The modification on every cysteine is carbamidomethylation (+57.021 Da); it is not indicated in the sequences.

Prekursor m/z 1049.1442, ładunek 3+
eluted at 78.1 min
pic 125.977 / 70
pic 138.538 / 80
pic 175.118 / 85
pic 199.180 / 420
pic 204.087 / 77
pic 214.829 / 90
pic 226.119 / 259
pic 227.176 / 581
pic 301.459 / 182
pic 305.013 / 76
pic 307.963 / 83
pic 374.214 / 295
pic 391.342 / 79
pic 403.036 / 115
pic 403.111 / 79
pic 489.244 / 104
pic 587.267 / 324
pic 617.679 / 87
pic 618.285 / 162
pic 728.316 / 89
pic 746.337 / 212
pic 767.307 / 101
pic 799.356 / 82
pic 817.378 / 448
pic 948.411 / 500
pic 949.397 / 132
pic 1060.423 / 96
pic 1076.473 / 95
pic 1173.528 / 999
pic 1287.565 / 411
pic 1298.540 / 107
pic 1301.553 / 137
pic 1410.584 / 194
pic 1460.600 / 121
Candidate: LLVSMCQGNRDENQNVNPQMAQEDAQR (firm)
Modified residues: only the fixed ones
Calculated monoisotopic mass: 3144.4135 Da
Precursor mass error: -0.9 ppm
Bonds covered: 13 of 26
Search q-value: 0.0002
Source protein: Annexin (ANXA7, A0A8D1H0T0)
Residues: 400-426
Protein's organism: Sus scrofa
Precursor neutral mass: 3144.411 Da
Annotation:
mz,ion
175.118,y_1 +R
374.214,y_3 +AQ
489.244,y_4 +D
618.285,y_5 +E
746.337,y_6 +Q
817.378,y_7 +A
948.411,y_8 +M
1076.473,y_9 +Q
1173.528,y_10 +P
587.267,y_10^2
1287.565,y_11 +N
1301.553,y_22^2
1410.584,y_24^2 +SM
227.176,b_2 +LL
799.356,y_7-18
199.180,a_2
226.119,int. PQ

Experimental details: The material is from Sus scrofa domesticus. The proteins were cleaved with trypsin. Spectra from Q Exactive HF, fragmentation method HCD.